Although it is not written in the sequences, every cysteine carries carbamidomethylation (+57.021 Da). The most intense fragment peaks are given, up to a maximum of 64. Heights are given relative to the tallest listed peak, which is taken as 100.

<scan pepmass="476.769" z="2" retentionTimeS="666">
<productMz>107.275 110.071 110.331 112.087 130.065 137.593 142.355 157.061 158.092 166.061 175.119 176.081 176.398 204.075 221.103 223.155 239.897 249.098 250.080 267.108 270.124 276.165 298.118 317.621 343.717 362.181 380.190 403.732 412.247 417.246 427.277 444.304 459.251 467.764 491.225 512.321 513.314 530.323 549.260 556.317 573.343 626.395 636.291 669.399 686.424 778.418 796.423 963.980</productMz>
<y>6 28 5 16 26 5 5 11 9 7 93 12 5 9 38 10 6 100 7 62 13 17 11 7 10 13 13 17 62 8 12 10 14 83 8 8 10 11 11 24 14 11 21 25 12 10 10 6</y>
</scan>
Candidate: EHIELRR (prob. 0.75)
Peak identities:
immonium H: 110.07
immonium R-NH3: 112.09
y1-NH3: 158.09
y1: 175.12
b2-H2O: 249.10
b2: 267.11
y5++: 343.72
b3-H2O: 362.18
b3: 380.19
y6-NH3++: 403.73
y6++: 412.25
y3-NH3: 427.28
y3: 444.30
precursor-H2O++: 467.76
b4-H2O: 491.23
internal-IELR: 512.32
y4-NH3: 556.32
y4: 573.34
y5-NH3: 669.40
y5: 686.42
b6: 778.42

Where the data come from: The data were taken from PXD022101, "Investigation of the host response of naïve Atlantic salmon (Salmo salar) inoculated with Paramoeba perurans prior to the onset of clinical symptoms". Derived from Salmo salar. Experimental condition: material: blood serum. Proteolytic enzyme: trypsin. Acquisition details: instrument Q Exactive, fragmentation HCD.